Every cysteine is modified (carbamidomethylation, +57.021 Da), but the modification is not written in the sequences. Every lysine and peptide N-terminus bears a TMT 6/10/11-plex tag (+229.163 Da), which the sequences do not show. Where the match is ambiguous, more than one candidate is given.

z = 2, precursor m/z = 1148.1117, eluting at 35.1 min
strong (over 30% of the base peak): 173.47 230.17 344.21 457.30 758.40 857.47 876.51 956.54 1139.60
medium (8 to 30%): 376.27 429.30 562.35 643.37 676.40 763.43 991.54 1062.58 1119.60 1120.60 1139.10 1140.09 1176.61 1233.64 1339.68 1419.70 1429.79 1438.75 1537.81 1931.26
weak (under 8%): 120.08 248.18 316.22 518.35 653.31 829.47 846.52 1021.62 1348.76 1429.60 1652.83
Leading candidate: NLWDVVYNADLSNWK (prob. 99%)
PTMs: only the fixed ones | Chemical formula: C101[13C]8H161N23[15N]2O29 | Theoretical neutral mass: 2294.2101 Da | Error: -0.6 ppm | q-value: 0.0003 | Species: Chaetomium thermophilum | Neutral mass: 2294.209 Da
What each peak is:
- y1, 376.27
- y2, 562.35
- y3, 676.40
- y4, 763.43
- y5, 876.51
- y6, 991.54
- y7, 1062.58
- y8, 1176.61
- y9, 1339.68
- y10, 1438.75
- y11, 1537.81
- y12, 1652.83
- b1, 344.21
- b2, 457.30
- b3, 643.37
- b4, 758.40
- b5, 857.47
- b6, 956.54
- b7, 1119.60
- b8, 1233.64
- b10, 1419.70
- a1, 316.22
- a2, 429.30
- a5, 829.47
- precursor-H2O++, 1139.10
- precursor-NH3++, 1139.60
- intact tag, 230.17
- b7 isotope, 1120.60

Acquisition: The sample derives from Thermochaetoides thermophila. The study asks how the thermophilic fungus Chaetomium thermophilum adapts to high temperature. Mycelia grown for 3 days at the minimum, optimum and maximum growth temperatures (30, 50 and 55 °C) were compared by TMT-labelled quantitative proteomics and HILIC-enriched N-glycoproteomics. Sample conditions: strain: CGMCC 3.17990; material: mycelium; medium: CCM medium; time: 3 days growth; temperature: 30, 50 and 55 °C mixed in one TMT set; fraction: 18. Proteolysis: trypsin. Instrument used: Q Exactive Plus. Fragmentation used: HCD.